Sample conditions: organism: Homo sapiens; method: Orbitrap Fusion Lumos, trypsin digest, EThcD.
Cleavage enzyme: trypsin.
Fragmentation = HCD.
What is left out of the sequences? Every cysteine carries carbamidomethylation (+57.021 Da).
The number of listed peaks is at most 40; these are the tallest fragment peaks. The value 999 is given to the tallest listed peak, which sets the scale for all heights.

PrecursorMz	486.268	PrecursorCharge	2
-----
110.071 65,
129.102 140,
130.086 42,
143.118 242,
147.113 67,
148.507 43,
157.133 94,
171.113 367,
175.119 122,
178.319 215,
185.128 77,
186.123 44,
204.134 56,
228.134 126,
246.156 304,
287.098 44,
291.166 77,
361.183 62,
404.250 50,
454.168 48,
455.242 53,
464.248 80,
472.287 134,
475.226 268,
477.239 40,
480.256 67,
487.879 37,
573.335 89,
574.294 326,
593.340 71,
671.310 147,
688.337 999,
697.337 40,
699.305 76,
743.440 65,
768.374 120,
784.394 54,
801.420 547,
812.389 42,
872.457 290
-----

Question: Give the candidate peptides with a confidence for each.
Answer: VAINVNDAR [0.99]

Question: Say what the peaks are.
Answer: a2 143.118 | int. AI-CO 157.133 | b2 171.113 | y1 175.119 | int. AI 185.128 | int. IN 228.134 | y2 246.156 | y3 361.183 | y4 475.226 | y5 574.294 | b6-H2O 593.340 | y6-NH3 671.310 | y6 688.337 | y7-NH3 784.394 | y7 801.420 | y8 872.457

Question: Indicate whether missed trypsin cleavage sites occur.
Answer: No missed sites.

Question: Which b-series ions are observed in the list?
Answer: b2.